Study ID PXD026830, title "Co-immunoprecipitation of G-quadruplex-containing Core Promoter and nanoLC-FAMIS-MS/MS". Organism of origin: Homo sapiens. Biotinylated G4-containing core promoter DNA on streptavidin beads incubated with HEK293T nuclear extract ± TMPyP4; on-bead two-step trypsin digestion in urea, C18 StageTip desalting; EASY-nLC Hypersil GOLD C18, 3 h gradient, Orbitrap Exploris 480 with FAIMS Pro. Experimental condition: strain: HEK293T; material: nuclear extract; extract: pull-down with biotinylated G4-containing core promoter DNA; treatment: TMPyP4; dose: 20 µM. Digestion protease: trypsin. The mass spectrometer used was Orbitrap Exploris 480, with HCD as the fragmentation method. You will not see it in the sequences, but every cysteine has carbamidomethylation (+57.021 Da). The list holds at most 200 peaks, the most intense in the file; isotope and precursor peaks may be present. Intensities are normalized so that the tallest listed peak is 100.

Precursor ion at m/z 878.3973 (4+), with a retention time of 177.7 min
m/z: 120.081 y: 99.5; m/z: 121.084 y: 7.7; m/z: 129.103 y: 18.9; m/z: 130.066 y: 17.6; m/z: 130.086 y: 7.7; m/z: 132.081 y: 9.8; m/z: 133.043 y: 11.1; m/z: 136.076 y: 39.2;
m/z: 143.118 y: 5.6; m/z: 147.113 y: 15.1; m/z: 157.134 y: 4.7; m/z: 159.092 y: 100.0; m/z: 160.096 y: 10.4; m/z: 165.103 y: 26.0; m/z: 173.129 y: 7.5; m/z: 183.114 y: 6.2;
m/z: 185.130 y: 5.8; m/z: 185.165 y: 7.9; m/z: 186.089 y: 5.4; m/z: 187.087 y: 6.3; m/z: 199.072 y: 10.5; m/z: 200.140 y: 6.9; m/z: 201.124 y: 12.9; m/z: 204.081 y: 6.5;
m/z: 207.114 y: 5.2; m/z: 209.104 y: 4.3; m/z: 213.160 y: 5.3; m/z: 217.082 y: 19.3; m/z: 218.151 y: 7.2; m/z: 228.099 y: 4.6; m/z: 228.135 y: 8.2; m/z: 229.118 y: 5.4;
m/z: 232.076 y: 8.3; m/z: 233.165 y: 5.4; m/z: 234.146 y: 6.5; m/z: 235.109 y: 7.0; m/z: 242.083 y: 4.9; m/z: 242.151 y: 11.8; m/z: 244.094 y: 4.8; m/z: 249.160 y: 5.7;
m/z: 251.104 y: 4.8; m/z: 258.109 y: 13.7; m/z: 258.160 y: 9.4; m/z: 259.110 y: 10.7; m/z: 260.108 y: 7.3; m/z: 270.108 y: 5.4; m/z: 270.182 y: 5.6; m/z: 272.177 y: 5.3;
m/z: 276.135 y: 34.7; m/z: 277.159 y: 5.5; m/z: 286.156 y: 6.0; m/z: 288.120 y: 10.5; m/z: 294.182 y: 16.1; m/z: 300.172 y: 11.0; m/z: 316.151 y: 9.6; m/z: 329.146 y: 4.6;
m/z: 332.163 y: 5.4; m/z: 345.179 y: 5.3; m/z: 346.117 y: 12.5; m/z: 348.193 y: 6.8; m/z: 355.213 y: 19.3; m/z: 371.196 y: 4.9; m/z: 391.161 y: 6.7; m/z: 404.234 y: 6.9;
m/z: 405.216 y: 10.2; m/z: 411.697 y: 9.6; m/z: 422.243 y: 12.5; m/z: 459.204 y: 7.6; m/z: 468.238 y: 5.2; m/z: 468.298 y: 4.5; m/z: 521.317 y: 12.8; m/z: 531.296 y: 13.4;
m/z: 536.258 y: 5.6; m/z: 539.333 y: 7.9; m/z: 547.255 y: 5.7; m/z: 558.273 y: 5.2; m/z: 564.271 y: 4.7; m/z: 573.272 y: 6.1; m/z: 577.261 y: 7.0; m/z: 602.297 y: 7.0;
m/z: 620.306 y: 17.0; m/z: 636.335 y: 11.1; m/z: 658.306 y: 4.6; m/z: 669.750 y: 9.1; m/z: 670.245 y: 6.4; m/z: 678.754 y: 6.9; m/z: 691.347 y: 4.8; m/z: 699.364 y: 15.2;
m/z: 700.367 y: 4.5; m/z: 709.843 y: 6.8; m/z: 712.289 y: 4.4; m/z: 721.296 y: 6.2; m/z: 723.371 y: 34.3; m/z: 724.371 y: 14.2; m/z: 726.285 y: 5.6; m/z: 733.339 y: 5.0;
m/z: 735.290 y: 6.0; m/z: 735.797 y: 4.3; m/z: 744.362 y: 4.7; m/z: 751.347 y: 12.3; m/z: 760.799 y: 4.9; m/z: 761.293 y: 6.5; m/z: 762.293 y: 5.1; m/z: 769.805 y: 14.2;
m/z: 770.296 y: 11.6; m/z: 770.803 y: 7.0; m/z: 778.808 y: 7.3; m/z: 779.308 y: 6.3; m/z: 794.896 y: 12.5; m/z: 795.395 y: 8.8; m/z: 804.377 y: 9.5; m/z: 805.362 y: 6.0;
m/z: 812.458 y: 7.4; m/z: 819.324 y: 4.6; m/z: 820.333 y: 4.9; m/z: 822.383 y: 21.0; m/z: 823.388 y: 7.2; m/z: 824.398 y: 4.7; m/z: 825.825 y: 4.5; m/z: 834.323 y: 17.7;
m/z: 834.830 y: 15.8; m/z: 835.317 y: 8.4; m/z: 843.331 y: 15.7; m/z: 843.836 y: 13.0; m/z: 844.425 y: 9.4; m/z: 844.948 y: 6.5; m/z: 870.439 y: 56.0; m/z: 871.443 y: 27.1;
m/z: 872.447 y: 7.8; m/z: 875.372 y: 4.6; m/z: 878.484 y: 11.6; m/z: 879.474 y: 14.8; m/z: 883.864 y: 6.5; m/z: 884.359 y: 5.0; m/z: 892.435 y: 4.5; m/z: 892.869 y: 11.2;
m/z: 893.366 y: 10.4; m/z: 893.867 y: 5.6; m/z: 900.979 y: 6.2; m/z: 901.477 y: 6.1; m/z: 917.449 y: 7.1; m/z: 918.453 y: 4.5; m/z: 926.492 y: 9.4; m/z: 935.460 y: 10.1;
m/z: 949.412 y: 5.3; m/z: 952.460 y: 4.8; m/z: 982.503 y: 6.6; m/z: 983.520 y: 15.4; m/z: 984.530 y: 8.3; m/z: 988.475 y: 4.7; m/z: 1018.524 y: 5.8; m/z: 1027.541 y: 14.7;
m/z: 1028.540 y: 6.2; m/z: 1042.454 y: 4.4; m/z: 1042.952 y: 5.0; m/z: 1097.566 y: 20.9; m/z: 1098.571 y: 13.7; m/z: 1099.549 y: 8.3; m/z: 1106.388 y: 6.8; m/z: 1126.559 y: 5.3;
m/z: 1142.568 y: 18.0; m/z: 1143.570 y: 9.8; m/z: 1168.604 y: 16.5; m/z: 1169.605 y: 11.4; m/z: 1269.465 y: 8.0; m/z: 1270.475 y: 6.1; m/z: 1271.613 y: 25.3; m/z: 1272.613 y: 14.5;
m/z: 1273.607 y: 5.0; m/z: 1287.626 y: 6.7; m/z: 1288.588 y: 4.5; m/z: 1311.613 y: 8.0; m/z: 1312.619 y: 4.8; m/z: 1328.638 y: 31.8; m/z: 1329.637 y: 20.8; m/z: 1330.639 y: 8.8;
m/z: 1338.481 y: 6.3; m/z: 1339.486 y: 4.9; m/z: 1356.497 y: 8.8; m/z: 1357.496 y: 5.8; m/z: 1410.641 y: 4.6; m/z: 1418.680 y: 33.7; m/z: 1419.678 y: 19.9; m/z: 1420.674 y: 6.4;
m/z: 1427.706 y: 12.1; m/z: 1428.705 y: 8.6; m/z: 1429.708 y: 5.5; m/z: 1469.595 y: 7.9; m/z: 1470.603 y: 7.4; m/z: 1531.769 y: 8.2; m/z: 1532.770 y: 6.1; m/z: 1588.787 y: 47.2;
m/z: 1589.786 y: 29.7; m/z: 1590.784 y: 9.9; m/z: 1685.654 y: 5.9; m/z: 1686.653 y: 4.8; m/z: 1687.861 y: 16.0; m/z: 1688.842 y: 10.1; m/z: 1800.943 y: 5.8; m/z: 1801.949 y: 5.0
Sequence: FQDMMGHGSDYSLSEVLWVCANLFSDVQFK [high]
Modifications: only the fixed ones; Share of listed intensity explained: 56%; Cleavages seen: 21 of 29; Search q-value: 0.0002; Protein's organism: Homo sapiens; Order not fixed by the main ion series: F1-Q2, M4-Y11
Explained peaks: 120.081 is imm(F) | 121.084 is imm(F) iso1 | 129.103 is y1-H2O | 130.086 is y1-NH3 | 133.043 is imm(C(cam)) | 136.076 is imm(Y) | 147.113 is y1 | 159.092 is imm(W) | 160.096 is imm(W) iso1 | 173.129 is int(SL-CO) | 183.114 is int(SL-H2O) | 185.165 is int(VL-CO) | 186.089 is int(AN) | 199.072 is int(SE-H2O) | 200.140 is int(NL-CO) | 201.124 is int(SL) | 204.081 is int(CA-CO) | 207.114 is int(FS-CO) | 213.160 is int(VL) | 217.082 is int(SE) | 228.135 is int(NL) | 229.118 is int(EV) | 232.076 is int(CA) | 235.109 is int(FS) | 244.094 is int(QD) | 251.104 is int(YS) | 258.160 is int(WV-CO) | 260.108 is int(VC) | 272.177 is int(LW-CO) | 276.135 is b2 | 277.159 is y2-NH3 | 286.156 is int(WV) | 294.182 is y2 | 300.172 is int(LW) | 316.151 is int(SEV) | 346.117 is int(CAN) | 348.193 is int(LFS) | 391.161 is b3 | 405.216 is y3-NH3 | 422.243 is y3 | 459.204 is int(CANL) | 521.317 is y4 | 636.335 is y5 | 669.750 is b12-H2O^2+ | 678.754 is b12^2+ | 723.371 is y6 | 724.371 is y6 iso1 | 726.285 is b13-H2O^2+ | 735.290 is b13^2+ | 735.797 is b13^2+ iso1 | 769.805 is b14-H2O^2+ | 770.296 is b14-NH3^2+ | 770.803 is b14-NH3^2+ iso1 | 778.808 is b14^2+ | 779.308 is b14^2+ iso1 | 834.323 is b15-H2O^2+ | 834.830 is b15-H2O^2+ iso1 | 843.331 is b15^2+ | 843.836 is b15^2+ iso1 | 870.439 is y7 | 871.443 is y7 iso1 | 872.447 is y7 iso2 | 883.864 is b16-H2O^2+ | 884.359 is b16-H2O^2+ iso1 | 892.869 is b16^2+ | 893.366 is b16^2+ iso1 | 893.867 is b16^2+ iso2 | 949.412 is b17^2+ | 983.520 is y8 | 984.530 is y8 iso1 | 1042.454 is b18^2+ | 1042.952 is b18^2+ iso1 | 1097.566 is y9 | 1098.571 is y9 iso1 | 1168.604 is y10 | 1169.605 is y10 iso1 | 1269.465 is b11 | 1270.475 is b11 iso1 | 1311.613 is y11-NH3 | 1312.619 is y11-NH3 iso1 | 1328.638 is y11 | 1329.637 is y11 iso1 | 1330.639 is y11 iso2 | 1338.481 is b12-H2O | 1339.486 is b12-H2O iso1 | 1356.497 is b12 | 1357.496 is b12 iso1 | 1427.706 is y12 | 1428.705 is y12 iso1 | 1429.708 is y12 iso2 | 1469.595 is b13 | 1470.603 is b13 iso1 | 1685.654 is b15 | 1686.653 is b15 iso1
Probable second peptide in the scan: FQSSAVMALQEASEAYLVGLFEDTNLCAIHAK [z=4] - 218.151 is y2 | 539.333 is y5 | 620.306 is b6 | 699.364 is y6 | 751.347 is b7 | 822.383 is b8 | 926.492 is y8 | 1027.541 is y9 | 1142.568 is y10 | 1271.613 is y11 | 1418.680 is y12 | 1531.769 is y13 | 1588.787 is y14 | 1687.861 is y15 | 1800.943 is y16